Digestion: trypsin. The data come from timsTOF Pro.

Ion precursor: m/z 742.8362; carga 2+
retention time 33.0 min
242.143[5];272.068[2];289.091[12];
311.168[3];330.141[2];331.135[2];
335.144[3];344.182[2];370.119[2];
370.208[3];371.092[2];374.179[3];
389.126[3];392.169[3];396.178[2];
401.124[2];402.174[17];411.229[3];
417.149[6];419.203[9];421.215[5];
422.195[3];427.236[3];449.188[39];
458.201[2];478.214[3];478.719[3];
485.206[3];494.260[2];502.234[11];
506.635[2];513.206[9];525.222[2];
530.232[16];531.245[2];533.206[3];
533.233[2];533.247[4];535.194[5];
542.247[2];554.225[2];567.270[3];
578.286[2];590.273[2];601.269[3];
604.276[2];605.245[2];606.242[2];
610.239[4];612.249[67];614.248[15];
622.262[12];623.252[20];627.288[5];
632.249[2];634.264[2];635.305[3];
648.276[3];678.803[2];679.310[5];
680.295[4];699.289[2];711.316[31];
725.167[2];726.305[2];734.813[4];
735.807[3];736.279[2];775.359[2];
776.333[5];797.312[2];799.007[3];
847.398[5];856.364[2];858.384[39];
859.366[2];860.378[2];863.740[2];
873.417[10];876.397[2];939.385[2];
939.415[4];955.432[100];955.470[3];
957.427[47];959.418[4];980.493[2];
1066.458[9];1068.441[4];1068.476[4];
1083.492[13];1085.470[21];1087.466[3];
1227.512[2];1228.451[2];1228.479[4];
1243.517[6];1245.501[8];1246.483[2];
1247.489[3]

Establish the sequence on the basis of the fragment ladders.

At charge 2+, a precursor m/z of 742.8362 gives a neutral mass of 1483.658 Da.

y-ion ladder, read starting at the C-terminus, from H2O plus a proton (19.018):
y2 335.144: +316.126 = a gap that fits C(+57.02) + R (order open)
y3 392.169: +57.025 = G
y4 449.188: +57.019 = G
y5 612.249: +163.061 = Y
y6 711.316: +99.067 = V
y7 858.384: +147.068 = F
y8 955.432: +97.048 = P
y9 1083.492: +128.060 = Q
y10 1243.517: +160.025 = C(+57.02)
Step from the final y ion to the whole peptide (MH+): 241.15 = a gap that fits L/I + Q (order open)

b-ion ladder, read starting at the N-terminus, from a single proton (1.007):
b? 242.143: +241.136 = a gap that fits L/I + Q (order open)
b? 402.174: +160.031 = C(+57.02)
b? 530.232: +128.058 = Q
b? 627.288: +97.056 = P
b? 873.417: +246.129 = a gap that fits F + V (order open)

Result: [241.136]C[+57.0215]QPFVYGG[316.126], incomplete where a mass is shown.

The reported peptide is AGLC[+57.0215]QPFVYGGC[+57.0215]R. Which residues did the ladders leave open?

241.136 Da is AGL, whose residues add up to 241.143.
316.126 Da is C[+57.0215]R, whose residues add up to 316.132.
Calculated mass 1483.670 Da; observed 1483.658 Da.

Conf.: 0.99
Identified fragments:
- 242.143: b3
- 289.091: internal-C[+57.0215]Q
- 335.144: y2
- 374.179: a4
- 392.169: y3
- 402.174: b4
- 449.188: y4
- 478.214: y8²⁺
- 478.719: y8²⁺ iso1
- 502.234: a5
- 513.206: b5-NH3
- 530.232: b5
- 542.247: y9²⁺
- 612.249: y5
- 622.262: y10²⁺
- 627.288: b6
- 678.803: y11²⁺
- 711.316: y6
- 858.384: y7
- 873.417: b8
- 955.432: y8
- 1066.458: y9-NH3
- 1083.492: y9
- 1243.517: y10